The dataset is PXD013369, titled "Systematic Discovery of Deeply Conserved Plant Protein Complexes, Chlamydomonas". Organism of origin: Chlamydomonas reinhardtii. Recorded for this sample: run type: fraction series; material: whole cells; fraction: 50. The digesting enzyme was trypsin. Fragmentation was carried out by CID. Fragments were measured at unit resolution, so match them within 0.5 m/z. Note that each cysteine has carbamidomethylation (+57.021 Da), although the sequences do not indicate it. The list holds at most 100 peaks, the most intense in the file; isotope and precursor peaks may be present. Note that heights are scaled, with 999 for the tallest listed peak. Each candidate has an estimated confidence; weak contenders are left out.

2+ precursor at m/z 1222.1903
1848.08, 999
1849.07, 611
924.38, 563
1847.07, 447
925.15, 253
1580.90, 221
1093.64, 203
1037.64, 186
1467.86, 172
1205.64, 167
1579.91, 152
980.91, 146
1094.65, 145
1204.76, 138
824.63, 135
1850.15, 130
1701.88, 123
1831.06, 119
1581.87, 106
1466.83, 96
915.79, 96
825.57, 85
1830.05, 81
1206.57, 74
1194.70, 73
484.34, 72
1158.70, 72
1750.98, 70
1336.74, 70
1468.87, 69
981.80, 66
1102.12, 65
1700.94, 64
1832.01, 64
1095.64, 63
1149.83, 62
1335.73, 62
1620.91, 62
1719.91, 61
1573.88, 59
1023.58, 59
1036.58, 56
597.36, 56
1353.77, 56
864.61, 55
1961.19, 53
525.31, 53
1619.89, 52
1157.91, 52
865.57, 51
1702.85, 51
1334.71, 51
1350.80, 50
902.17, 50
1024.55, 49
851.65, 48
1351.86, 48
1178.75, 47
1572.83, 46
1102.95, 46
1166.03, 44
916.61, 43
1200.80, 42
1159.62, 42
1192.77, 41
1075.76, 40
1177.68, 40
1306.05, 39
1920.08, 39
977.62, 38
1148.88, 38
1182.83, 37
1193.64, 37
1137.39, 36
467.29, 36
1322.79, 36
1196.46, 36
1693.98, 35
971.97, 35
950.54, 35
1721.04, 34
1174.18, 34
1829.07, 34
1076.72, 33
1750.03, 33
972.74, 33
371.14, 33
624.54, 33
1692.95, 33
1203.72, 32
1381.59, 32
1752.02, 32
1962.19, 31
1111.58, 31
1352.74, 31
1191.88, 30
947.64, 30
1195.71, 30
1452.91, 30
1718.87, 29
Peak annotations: 525.31 y4, 624.54 y5, 824.63 y7, 1036.58 y9, 1093.64 y10, 1466.83 y13, 1579.91 y14, 1692.95 y15, 1750.03 y16, 1847.07 y17, 924.38 y17++, 980.91 y18++, 371.14 b3, 484.34 b4, 597.36 b5, 864.61 b8, 977.62 b9, 1350.80 b12, 1619.89 b15, 1075.76 y10-H2O, 1334.71 y12-H2O, 1335.73 y12-NH3, 1829.07 y17-H2O, 1830.05 y17-NH3, 467.29 b4-NH3, 1322.79 a12, 825.57 y7 isotope, 1094.65 y10 isotope, 1351.86 b12 isotope, 1620.91 b15 isotope, 1693.98 y15 isotope
Candidates:
- IQELLPGILNQMGPDSLVHLKK [99%]
Elemental formula: C110H187N29O31S; Monoisotopic mass: 2442.3669 Da; Error: -0.3 ppm; Backbone bonds with an ion: 12 of 21; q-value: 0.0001; Residues the ladder does not order: I1-E3, N10-M12, P14-D15, S16-L17, H19-K22